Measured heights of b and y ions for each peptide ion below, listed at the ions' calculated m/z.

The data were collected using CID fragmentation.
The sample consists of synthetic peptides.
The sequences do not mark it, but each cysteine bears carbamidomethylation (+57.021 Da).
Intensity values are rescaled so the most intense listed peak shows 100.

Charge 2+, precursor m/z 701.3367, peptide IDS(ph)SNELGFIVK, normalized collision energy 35
229.118 : 10% = b2
246.181 : 13% = y2
338.723 : 2% = y6 2+
359.265 : 28% = y3
396.117 : 11% = b3
403.245 : 3% = y7 2+
460.266 : 4% = y8 2+
483.149 : 6% = b4
506.334 : 33% = y4
563.355 : 95% = y5
587.281 : 12% = y10 2+
597.192 : 33% = b5
644.795 : 55% = y11 2+
676.439 : 100% = y6
726.234 : 19% = b6
805.482 : 22% = y7
839.318 : 5% = b7
896.340 : 5% = b8
919.525 : 18% = y8
1006.557 : 17% = y9
1043.408 : 8% = b9
1156.492 : 17% = b10
1173.555 : 25% = y10
1255.561 : 13% = b11
1288.582 : 12% = y11

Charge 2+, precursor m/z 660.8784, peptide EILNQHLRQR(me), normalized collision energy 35
189.135 : 4% = y1
243.134 : 17% = b2
317.193 : 11% = y2
356.218 : 5% = b3
362.222 : 8% = y5 2+
424.735 : 2% = b7 2+
426.252 : 5% = y6 2+
470.261 : 2% = b4
473.294 : 10% = y3
483.273 : 15% = y7 2+
502.785 : 13% = b8 2+
539.815 : 52% = y8 2+
566.815 : 10% = b9 2+
586.378 : 11% = y4
596.357 : 100% = y9 2+
598.320 : 9% = b5
723.437 : 7% = y5
735.378 : 9% = b6
848.462 : 11% = b7
965.539 : 4% = y7
1004.564 : 23% = b8
1132.622 : 27% = b9

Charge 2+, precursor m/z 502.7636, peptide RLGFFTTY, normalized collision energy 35
182.081 : 41% = y1
237.645 : 2% = b4 2+
270.192 : 2% = b2
283.129 : 32% = y2
327.214 : 1% = b3
384.177 : 11% = y3
412.227 : 14% = b7 2+
474.282 : 20% = b4
531.245 : 13% = y4
621.351 : 21% = b5
722.398 : 43% = b6
735.335 : 1% = y6
823.446 : 100% = b7